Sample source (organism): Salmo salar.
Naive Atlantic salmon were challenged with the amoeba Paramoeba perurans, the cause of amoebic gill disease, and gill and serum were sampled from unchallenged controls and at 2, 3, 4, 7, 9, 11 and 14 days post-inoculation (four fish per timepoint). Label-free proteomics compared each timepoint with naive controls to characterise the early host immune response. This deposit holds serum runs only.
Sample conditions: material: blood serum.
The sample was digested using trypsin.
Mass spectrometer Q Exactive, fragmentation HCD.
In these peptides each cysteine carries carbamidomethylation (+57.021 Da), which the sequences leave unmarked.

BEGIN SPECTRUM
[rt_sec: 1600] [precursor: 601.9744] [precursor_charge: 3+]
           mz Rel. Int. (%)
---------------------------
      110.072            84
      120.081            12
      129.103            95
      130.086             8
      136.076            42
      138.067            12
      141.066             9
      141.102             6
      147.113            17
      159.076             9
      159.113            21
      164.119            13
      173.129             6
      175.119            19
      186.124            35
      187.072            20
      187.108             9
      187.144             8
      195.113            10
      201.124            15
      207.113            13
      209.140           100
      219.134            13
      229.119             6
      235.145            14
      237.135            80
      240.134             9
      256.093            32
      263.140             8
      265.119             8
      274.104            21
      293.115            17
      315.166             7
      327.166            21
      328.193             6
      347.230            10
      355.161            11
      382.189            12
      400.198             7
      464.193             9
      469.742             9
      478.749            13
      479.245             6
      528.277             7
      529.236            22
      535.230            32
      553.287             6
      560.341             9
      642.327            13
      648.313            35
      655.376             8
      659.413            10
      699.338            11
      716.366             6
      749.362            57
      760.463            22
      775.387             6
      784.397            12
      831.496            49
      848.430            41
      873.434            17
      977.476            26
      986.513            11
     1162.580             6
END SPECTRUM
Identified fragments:
175.119: y1 +R
464.193: y3 +CE
535.230: y4 +A
648.313: y5 +L
749.362: y6 +T
848.430: y7 +V
977.476: y8 +E
553.287: y9^2+ +K
1162.580: y10 +G
784.397: y13^2+ +YEI
237.135: b2 +HV
400.198: b3 +Y
529.236: b4 +E
265.119: b4^2+
642.327: b5 +I
699.338: b6 +G
478.749: b8^2+ +KE
528.277: b9^2+ +V
775.387: y13-18^2+
382.189: b3-18
469.742: b8-18^2+
209.140: a2
173.129: internal-VT-28
186.124: internal-GK
201.124: internal-VT
229.119: internal-EV
235.145: internal-VY-28
263.140: internal-VY
293.115: internal-YE
315.166: internal-GKE
110.072: imm H
136.076: imm Y
Top hit: HVYEIGKEVTLACER
Match probability: 0.99
Alternative assignments: none found
Mods: only the fixed ones | Chemical formula: C78H126N22O25S | Share of listed intensity explained: 59% | Cleavages seen: 12 of 14 | Source protein: Beta-2-glycoprotein 1 (LOC106564884, A0A1S3L7A3) | Taxon: Salmo salar | Measured neutral mass: 1802.901 Da | Residues whose order the peaks leave open: H1-V2, C13-E14
Another precursor seems to contribute: ADSVATVNVSIK/2 at m/z 602.33, with y1 147.113, b2 187.072, b3 274.104, y3 347.230, y5 560.341, y6 659.413, y8 831.496